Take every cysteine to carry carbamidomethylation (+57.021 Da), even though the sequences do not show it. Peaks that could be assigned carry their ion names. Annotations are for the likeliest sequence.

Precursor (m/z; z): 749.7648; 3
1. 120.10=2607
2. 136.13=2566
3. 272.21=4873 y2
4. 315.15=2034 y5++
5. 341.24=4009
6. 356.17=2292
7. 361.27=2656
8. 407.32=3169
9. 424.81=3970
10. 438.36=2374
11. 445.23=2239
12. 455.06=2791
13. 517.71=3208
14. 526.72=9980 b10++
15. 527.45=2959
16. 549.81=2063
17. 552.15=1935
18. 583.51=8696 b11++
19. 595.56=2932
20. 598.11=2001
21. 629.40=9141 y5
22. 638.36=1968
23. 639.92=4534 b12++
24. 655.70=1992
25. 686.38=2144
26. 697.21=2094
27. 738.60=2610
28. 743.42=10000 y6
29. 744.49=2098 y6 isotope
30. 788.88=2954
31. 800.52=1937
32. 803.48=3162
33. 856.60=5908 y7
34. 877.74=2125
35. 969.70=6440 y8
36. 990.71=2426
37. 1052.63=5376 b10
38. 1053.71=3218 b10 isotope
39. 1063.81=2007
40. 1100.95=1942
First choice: ESIKPVLVADLLILNPEMPR
Confidence: 90%
Modifications: none | Explained intensity: 50% | Cleavages seen: 7 of 19 | Protein match: A alpha-helical domain with a conserved ER moti (BK022_10330, A0A1S1P4Z6) | Location: 221-240 | Species: Methylorubrum extorquens | Observed mass: 2246.273 Da

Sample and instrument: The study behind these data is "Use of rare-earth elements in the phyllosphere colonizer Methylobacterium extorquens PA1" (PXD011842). The material is from Methylorubrum extorquens PA1. Sample conditions: strain: PA1; material: bacterial cells. Proteolysis was carried out with trypsin. Precursors were fragmented using HCD; instrument: Orbitrap Fusion. Low-resolution MS/MS; allow 0.5 m/z on fragment masses.